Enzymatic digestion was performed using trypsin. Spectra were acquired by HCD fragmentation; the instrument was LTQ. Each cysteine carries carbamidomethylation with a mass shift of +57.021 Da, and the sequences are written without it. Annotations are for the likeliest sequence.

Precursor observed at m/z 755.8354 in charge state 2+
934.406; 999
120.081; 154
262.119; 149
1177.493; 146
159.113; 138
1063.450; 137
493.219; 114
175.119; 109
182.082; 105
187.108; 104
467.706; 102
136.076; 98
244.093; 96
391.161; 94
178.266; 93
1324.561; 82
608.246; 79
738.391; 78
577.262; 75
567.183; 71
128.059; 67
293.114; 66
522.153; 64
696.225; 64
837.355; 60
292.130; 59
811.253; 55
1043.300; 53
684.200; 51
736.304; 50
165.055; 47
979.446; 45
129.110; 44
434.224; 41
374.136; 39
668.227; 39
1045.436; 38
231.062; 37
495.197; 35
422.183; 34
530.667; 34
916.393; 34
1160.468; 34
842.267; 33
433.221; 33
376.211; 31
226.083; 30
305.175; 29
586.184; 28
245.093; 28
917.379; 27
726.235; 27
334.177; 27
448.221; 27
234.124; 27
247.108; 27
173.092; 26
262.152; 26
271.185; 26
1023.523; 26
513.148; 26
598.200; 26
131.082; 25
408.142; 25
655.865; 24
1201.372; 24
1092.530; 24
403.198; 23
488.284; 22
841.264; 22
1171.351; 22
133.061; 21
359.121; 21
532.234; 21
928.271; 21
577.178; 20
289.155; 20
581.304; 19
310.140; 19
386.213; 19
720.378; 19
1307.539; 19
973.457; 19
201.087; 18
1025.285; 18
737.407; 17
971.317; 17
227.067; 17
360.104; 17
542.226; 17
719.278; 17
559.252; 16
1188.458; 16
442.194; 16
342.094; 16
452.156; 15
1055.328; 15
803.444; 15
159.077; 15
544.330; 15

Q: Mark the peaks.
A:
| m/z | ion |
|---|---|
| 120.081 | imm(F) |
| 159.113 | a2 |
| 175.119 | y1 |
| 187.108 | b2 |
| 226.083 | int. NE-H2O |
| 234.124 | int. FN-CO |
| 244.093 | int. NE |
| 262.119 | int. FN |
| 262.152 | y2 |
| 334.177 | b3 |
| 391.161 | int. FNE |
| 422.183 | y3 |
| 442.194 | int. NEPT |
| 448.221 | b4 |
| 467.706 | y8++ |
| 493.219 | y4 |
| 532.234 | y9++ |
| 559.252 | b5-H2O |
| 577.262 | b5 |
| 608.246 | y5 |
| 719.278 | y6-NH3 |
| 736.304 | y6 |
| 837.355 | y7 |
| 916.393 | y8-H2O |
| 917.379 | y8-NH3 |
| 934.406 | y8 |
| 1045.436 | y9-H2O |
| 1063.450 | y9 |
| 1160.468 | y10-NH3 |
| 1177.493 | y10 |
| 1307.539 | y11-NH3 |
| 1324.561 | y11 |

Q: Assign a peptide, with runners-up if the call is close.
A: SVFNEPTQDACSR
Estimated probability: 0.99

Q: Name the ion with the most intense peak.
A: The signal at m/z 934.406 is annotated y8: the last 8 residues (PTQDACSR), charge 1+.

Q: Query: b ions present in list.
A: b2, b3, b4 and b5.